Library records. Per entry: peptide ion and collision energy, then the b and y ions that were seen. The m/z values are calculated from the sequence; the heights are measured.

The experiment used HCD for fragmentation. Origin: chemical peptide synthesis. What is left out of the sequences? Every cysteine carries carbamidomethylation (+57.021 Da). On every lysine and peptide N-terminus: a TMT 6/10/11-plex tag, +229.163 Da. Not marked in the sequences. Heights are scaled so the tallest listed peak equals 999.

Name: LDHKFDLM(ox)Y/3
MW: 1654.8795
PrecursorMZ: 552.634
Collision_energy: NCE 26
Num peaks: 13
182.081 160 y1+
298.174 30 b3++
329.117 270 y2+
343.254 20 b1+
442.201 70 y3+
458.281 130 b2+
476.803 310 b4++
550.337 220 b5++
595.340 30 b3+
607.850 999 b6++
664.392 789 b7++
737.910 280 b8++
1061.554 20 y6+

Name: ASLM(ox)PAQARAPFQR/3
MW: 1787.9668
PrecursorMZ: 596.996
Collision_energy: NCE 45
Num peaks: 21
175.119 889 y1+
274.153 40 y4++
301.207 340 b1+
303.178 80 y2+
387.722 20 y6++
388.239 779 b2+
423.241 50 y7++
450.246 120 y3+
487.270 90 y8++
501.323 999 b3+
522.789 20 y9++
547.299 470 y4+
571.315 230 y10++
618.336 400 y5+
648.359 160 b4+
670.371 10 b11++
774.437 10 y6+
816.449 20 b6+
845.474 10 y7+
973.533 10 y8+
1141.623 40 y10+

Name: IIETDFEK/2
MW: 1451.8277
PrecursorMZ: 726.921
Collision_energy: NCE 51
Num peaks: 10
343.254 999 b1+
376.276 250 y1+
456.338 250 b2+
505.318 80 y2+
585.381 140 b3+
652.387 70 y3+
686.429 20 b4+
767.414 20 y4+
801.456 100 b5+
868.461 10 y5+

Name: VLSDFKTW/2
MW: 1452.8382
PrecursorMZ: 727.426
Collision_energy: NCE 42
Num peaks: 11
329.239 999 b1+
442.323 390 b2+
529.355 140 b3+
574.858 40 b6++
625.381 80 b7++
644.382 729 b4+
663.403 150 y3+
791.450 120 b5+
810.471 250 y4+
1012.530 70 y6+
1125.614 50 y7+

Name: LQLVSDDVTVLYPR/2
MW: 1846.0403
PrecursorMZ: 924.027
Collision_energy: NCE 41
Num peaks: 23
175.119 440 y1+
272.172 490 y2+
343.254 729 b1+
435.235 190 y3+
471.313 999 b2+
548.319 140 y4+
584.397 509 b3+
647.388 90 y5+
683.465 420 b4+
748.435 90 y6+
770.497 80 b5+
847.504 529 y7+
885.524 140 b6+
962.531 320 y8+
1000.551 420 b7+
1077.557 30 y9+
1099.620 90 b8+
1164.589 120 y10+
1200.667 90 b9+
1263.658 80 y11+
1299.736 30 b10+
1376.742 50 y12+
1504.801 20 y13+

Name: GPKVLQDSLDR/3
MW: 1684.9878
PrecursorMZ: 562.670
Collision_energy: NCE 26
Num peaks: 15
175.119 490 y1+
287.192 30 b1+
371.255 30 b3++
420.789 90 b4++
477.331 90 b5++
490.262 400 y4+
541.360 70 b6++
598.874 849 b7++
605.289 20 y5+
642.390 70 b8++
698.932 80 b9++
700.409 60 y10++
733.348 30 y6+
756.445 999 b10++
846.432 30 y7+

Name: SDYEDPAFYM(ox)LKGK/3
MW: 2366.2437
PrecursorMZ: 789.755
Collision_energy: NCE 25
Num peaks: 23
317.202 20 b1+
376.276 50 y1+
395.781 20 y3++
432.229 180 b2+
433.297 120 y2+
452.323 30 y4++
525.841 40 y5++
595.292 20 b3+
607.373 50 y6++
680.907 40 y7++
724.335 50 b4+
764.952 999 y9++
822.465 70 y10++
839.362 819 b5+
886.987 20 y11++
903.639 20 y4+
967.984 90 b12++
968.518 230 y12++
1007.452 60 b7+
1026.032 30 y13++
1050.675 30 y5+
1154.520 40 b8+
1213.738 20 y6+

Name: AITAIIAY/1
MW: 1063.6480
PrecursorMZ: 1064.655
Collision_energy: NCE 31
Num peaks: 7
301.207 180 b1+
414.291 250 b2+
515.339 320 b3+
586.376 959 b4+
699.460 999 b5+
812.544 460 b6+
883.581 190 b7+

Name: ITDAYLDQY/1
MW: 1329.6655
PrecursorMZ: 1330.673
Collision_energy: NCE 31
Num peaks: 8
343.254 240 b1+
444.302 120 b2+
559.329 999 b3+
630.366 629 b4+
793.429 729 b5+
906.513 290 b6+
1021.540 769 b7+
1149.599 140 b8+